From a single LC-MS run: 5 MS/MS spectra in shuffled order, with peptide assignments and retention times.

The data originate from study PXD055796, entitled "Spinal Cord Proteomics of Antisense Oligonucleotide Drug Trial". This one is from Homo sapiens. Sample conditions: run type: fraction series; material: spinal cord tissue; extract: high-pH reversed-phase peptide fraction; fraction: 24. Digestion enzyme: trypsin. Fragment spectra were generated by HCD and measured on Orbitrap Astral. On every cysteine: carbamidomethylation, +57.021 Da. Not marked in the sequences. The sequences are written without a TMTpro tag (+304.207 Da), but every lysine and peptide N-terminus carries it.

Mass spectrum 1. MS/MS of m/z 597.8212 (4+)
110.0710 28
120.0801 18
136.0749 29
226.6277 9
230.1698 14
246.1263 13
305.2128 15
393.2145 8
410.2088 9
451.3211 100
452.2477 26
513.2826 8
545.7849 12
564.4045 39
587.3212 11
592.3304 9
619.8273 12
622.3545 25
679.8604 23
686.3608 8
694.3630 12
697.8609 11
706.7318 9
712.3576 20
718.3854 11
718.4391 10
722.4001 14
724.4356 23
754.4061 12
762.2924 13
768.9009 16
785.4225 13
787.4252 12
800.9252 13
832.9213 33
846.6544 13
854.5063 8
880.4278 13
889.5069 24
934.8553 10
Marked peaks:
451.3211	y1 +K
564.4045	y2 +L
724.4356	y3 +C
718.3854	y9(2+)
452.2477	b1 +M(+15.99)
622.3545	b3 +LG
785.4225	b4 +Y
545.7849	b7(2+) +PAH
832.9213	b12(2+)
889.5069	b6-CH4SO
110.0710	imm. H
120.0801	imm. F
136.0749	imm. Y
305.2128	cleaved tag
Top candidate: M(+15.99)LGYPAHFGQLECLK
Estimated confidence: 99%
Retention time: 9.0 min

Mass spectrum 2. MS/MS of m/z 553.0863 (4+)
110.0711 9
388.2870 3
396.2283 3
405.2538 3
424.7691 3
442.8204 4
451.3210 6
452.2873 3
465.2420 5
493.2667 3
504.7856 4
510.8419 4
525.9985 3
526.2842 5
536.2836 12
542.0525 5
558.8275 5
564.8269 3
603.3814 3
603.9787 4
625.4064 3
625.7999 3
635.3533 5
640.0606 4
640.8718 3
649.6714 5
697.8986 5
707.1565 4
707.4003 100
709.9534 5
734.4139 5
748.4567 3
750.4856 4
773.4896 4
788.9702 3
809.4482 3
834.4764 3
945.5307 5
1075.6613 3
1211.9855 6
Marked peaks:
451.3210	y1 +K
510.8419	y3(2+) +HK
709.9534	y7(2+)
465.2420	b1 +C
536.2836	b2 +A
635.3533	b3 +V
734.4139	b4 +V
110.0711	imm. H
Top candidate: CAVVGGLDIHKK
Estimated confidence: 99%
Retention time: 5.0 min

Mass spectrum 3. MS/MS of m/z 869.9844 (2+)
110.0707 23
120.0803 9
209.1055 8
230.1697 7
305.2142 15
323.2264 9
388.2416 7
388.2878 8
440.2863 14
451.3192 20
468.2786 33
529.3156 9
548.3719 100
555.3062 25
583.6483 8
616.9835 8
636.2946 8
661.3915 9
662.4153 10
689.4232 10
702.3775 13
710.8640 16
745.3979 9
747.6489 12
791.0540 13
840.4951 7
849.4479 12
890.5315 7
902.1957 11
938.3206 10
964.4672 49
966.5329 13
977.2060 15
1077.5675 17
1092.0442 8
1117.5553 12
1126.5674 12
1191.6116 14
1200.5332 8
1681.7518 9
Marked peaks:
451.3192	y1 +K
548.3719	y2 +P
662.4153	y3 +N
890.5315	y5 +DL
468.2786	b1 +Y
555.3062	b2 +S
702.3775	b3 +F
849.4479	b4 +F
964.4672	b5 +D
1077.5675	b6 +L
1191.6116	b7 +N
440.2863	a1
120.0803	imm. F
305.2142	cleaved tag
Top candidate: YSFFDLNPK
Estimated confidence: 99%
Retention time: 11.6 min

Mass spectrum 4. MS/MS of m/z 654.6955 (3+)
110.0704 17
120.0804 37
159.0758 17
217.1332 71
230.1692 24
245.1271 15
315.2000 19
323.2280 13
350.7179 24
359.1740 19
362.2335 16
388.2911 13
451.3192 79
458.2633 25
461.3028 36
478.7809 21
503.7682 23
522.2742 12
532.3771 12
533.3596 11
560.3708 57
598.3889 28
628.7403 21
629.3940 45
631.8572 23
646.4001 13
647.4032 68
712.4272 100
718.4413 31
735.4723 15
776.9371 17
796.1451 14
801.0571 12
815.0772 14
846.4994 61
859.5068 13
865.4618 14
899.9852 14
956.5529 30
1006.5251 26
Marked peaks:
451.3192	y1 +K
598.3889	y2 +F
712.4272	y4 +GG
859.5068	y5 +F
956.5529	y6 +P
478.7809	y6(2+)
362.2335	b1 +G
461.3028	b2 +V
560.3708	b3 +V
647.4032	b4 +S
718.4413	b5 +A
846.4994	b6 +Q
1006.5251	b7 +C
629.3940	b4-H2O
532.3771	a3
159.0758	int SA
217.1332	int PF-CO
245.1271	int PF
120.0804	imm. F
Top candidate: GVVSAQCPFGGFK
Estimated confidence: 99%
Retention time: 9.0 min

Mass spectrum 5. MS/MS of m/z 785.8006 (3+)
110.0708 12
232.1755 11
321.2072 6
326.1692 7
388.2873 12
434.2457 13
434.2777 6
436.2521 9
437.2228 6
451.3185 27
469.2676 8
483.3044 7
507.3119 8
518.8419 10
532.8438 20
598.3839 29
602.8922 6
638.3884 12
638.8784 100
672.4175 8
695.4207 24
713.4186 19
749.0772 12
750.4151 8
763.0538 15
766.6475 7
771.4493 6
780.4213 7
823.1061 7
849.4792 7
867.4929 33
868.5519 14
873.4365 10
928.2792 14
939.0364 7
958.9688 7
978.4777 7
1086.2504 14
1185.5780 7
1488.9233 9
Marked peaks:
451.3185	y1 +K
598.3839	y2 +F
713.4186	y3 +N(+0.98)
867.4929	y5 +PG
434.2457	y5(2+)
436.2521	b1 +M
868.5519	b2 +K
483.3044	b3(2+) +P
532.8438	b4(2+) +V
638.8784	b6(2+) +PD
695.4207	b7(2+) +L
326.1692	int PDL
Top candidate: MKPVPDLVPGN(+0.98)FK
Estimated confidence: 98%
Retention time: 11.0 min